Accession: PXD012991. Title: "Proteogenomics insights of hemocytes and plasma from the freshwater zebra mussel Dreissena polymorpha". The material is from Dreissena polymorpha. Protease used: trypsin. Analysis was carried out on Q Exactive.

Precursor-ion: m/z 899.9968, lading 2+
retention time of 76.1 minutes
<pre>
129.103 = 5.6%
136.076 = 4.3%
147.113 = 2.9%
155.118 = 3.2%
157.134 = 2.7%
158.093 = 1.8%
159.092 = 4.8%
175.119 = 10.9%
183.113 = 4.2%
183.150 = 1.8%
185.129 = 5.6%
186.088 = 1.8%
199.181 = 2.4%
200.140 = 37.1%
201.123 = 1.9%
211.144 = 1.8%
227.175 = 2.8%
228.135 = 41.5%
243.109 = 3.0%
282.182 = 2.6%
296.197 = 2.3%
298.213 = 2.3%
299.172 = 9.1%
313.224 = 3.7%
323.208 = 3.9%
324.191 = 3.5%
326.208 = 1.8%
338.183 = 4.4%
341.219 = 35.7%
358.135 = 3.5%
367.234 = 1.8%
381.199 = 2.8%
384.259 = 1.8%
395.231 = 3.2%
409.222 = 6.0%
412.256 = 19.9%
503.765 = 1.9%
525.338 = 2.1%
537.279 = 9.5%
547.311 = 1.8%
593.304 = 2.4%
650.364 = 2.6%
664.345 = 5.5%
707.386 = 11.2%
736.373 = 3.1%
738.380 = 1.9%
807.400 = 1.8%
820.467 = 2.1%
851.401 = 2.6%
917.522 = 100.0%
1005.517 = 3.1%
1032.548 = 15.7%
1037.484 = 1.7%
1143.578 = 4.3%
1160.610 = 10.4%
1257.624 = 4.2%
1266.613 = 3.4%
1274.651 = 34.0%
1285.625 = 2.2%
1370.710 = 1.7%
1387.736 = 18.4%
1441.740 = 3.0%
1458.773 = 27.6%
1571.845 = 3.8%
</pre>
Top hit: NLIAINQDPLGIQAYR
Posterior probability: 99%
Alternatives: none found
PTMs: none
Molecular formula: C80H131N23O24
Theoretical neutral mass: 1797.9737 Da
Mass error: +3.0 ppm
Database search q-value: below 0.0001
Source protein: Alpha-galactosidase (DPMN_107322, A0A9D4K6V2)
Species: Dreissena polymorpha
Measured neutral mass: 1797.979 Da
Fragment ions:
- 917.522: y8+
- 228.135: b2+
- 200.140: a2+
- 341.219: b3+
- 1274.651: y11+
- 1458.773: y13+
- 412.256: b4+
- 1387.736: y12+
- 1032.548: y9+
- 707.386: y6+
- 175.119: y1+
- 1160.610: y10+
- 537.279: y4+
- 299.172: internal-AIN
- 409.222: y3+
- 185.129: internal-IA
- 338.183: y2+
- 1143.578: y10-NH3+
- 136.076: immonium Y
- 1257.624: y11-NH3+
- 323.208: b3-H2O+
- 1571.845: y14+
- 313.224: a3+
- 324.191: b3-NH3+
- 358.135: internal-NQD
- 395.231: b4-NH3+
- 243.109: internal-NQ
- 1441.740: y13-NH3+
- 227.175: internal-LI
- 157.134: internal-IA-CO
- 650.364: y5+
- 199.181: internal-LI-CO
- 298.213: internal-LIA
- 820.467: y7+
- 525.338: b5+
- 158.093: y1-NH3+
- 183.150: internal-PL-CO
- 211.144: internal-PL
- 384.259: a4+
- 1370.710: y12-NH3+
Likely interfering peptide: AAIHAEAPPFVEMSVQQEVLETGIK/3 at m/z 898.80, with y1+ 147.113, y5+ 547.311, b6+ 593.304, b7+ 664.345, b10+ 1005.517